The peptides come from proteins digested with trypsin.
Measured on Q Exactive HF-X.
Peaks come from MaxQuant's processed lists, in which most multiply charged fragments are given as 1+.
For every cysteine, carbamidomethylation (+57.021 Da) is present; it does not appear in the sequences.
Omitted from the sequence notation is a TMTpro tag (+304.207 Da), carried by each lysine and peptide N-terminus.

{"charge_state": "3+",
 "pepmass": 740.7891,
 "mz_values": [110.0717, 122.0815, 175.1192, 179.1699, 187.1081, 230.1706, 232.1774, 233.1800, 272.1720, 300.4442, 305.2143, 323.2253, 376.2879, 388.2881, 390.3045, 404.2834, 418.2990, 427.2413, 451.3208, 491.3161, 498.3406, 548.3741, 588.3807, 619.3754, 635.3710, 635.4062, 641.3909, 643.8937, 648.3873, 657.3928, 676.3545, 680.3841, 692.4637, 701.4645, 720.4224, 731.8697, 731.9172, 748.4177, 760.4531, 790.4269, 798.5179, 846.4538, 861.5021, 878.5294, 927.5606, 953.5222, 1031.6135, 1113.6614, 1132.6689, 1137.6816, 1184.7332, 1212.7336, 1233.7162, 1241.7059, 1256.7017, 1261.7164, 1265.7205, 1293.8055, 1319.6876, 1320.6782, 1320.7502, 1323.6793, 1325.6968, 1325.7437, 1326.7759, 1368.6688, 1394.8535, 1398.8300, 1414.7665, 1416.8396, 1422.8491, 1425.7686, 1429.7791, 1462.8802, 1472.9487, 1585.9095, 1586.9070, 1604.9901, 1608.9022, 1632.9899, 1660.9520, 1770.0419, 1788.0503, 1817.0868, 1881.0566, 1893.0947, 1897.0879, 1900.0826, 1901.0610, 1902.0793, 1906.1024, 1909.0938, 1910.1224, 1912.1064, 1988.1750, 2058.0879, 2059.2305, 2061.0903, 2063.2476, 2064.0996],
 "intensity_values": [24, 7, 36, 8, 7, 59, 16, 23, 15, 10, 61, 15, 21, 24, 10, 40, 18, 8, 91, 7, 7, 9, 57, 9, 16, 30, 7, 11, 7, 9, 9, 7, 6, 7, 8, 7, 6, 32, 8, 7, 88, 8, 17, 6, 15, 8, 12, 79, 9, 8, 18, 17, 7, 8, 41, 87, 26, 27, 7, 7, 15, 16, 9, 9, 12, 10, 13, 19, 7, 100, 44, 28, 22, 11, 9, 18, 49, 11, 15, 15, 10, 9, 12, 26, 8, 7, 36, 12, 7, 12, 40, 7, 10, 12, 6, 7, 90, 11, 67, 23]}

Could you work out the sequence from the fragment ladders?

The precursor at m/z 740.7891 with charge 3+ has a neutral mass of 2219.345 Da.

In the y series, reading runs from the C-terminus and begins at water plus a proton (19.018):
y1 451.3208: +432.3030 = K(+304.21)
y2 588.3807: +137.0599 = H
y3 701.4645: +113.0838 = L/I
y4 798.5179: +97.0534 = P
y5 927.5606: +129.0427 = E
y7 1472.9487: +545.3881 = perhaps K(+304.21) + L/I (order unknown)
y? 1817.0868: +344.1381 = a gap (residues unknown)
From the last y ion to the intact peptide (MH+): 403.27 = V with the terminal +304.21

b series from the N-terminal end, starting value H+ (1.007):
b1 404.2834: +403.2761 = V with the terminal +304.21
b2 491.3161: +87.0327 = S
b3 619.3754: +128.0593 = Q
b4 748.4177: +129.0423 = E
b5 861.5021: +113.0844 = L/I
b6 1293.8055: +432.3034 = K(+304.21)
b7 1422.8491: +129.0436 = E
b9 1632.9899: +210.1408 = perhaps L/I + P (order unknown)
b10 1770.0419: +137.0520 = H
From the last b ion to the whole peptide (MH+ - H2O): 432.30 = K(+304.21)

VSQELKEPLHK is the matched peptide, and its calculated mass is 2219.346 Da. Caveat: nothing in these steps tells L from I.

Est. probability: 99%
Fragment matches: 110.0717 is imm. H, 305.2143 is cleaved tag, 376.2879 is a1, 404.2834 is b1, 451.3208 is y1, 491.3161 is b2, 588.3807 is y2, 619.3754 is b3, 701.4645 is y3, 720.4224 is a4, 748.4177 is b4, 760.4531 is b8(2+), 798.5179 is y4, 861.5021 is b5, 927.5606 is y5, 1293.8055 is b6, 1394.8535 is a7, 1422.8491 is b7, 1472.9487 is y7, 1604.9901 is a9, 1632.9899 is b9, 1770.0419 is b10, 1817.0868 is y10